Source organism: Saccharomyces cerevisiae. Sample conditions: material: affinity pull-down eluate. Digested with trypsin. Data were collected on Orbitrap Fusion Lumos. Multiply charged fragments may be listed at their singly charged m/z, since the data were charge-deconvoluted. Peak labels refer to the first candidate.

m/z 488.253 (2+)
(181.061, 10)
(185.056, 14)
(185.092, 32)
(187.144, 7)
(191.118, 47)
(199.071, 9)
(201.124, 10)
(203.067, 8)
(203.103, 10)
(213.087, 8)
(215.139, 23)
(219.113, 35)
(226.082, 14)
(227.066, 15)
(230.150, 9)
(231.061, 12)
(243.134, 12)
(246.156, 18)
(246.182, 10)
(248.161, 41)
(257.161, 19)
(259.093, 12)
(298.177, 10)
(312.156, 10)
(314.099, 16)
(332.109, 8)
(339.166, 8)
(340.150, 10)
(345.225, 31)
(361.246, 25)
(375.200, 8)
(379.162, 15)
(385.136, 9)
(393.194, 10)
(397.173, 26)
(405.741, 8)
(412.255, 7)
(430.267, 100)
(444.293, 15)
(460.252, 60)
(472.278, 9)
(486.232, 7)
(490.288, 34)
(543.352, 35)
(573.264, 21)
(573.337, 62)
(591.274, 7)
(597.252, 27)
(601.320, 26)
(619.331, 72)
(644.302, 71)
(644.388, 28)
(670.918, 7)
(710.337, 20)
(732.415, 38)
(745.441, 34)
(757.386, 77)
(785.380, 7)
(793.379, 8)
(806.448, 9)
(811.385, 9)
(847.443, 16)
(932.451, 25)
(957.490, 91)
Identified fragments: 226.082 is b2-H2O, 227.066 is b2-NH3, 230.150 is y2-H2O, 248.161 is y2, 339.166 is b3-H2O, 340.150 is b3-NH3, 361.246 is y3, 472.278 is y4-H2O, 490.288 is y4, 597.252 is b5-H2O, 601.320 is y5-H2O, 619.331 is y5, 710.337 is b6-H2O, 732.415 is y6, 811.385 is b7-H2O, 847.443 is y7
ID: QDIEELTK
Confidence: 0.99
Elemental formula: C41H70N10O17
Monoisotopic mass: 974.4920 Da
Intensity explained: 25%
Taxon: Saccharomyces cerevisiae
Observed mass: 974.491 Da
Residues whose order the peaks leave open: T7-K8